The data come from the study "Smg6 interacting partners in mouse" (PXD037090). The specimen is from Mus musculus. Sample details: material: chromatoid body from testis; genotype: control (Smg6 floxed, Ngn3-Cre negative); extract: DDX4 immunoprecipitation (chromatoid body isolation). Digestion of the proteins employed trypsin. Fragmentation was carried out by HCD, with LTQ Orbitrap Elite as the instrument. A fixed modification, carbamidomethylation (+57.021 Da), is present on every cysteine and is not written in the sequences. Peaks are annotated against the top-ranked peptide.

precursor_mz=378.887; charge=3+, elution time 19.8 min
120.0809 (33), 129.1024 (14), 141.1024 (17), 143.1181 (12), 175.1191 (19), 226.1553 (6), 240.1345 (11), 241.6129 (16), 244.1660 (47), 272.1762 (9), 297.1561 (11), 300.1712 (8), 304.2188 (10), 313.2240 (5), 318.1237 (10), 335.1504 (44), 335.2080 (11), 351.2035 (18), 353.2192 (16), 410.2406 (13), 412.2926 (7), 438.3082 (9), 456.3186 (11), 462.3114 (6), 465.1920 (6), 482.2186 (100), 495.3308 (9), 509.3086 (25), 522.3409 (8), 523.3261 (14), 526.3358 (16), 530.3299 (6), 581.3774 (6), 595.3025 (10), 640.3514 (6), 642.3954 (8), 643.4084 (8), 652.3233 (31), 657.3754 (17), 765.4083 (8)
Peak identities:
y1	175.1191
y2	335.1504
y3	482.2186
y3++	241.6129
y4	595.3025
y5	652.3233
y6	765.4083
y2-NH3	318.1237
y3-NH3	465.1920
b2-NH3	240.1345
b2-H2O++	120.0809
b3-NH3	353.2192
b5-H2O	522.3409
b5-NH3	523.3261
int(KLLG)	412.2926
Call: QKLLGLFCR
Probability: 0.99
Elemental formula: C51H87N15O12S
Theoretical neutral mass: 1133.6379 Da
Explained intensity: 52%
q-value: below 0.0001
Precursor neutral mass: 1133.639 Da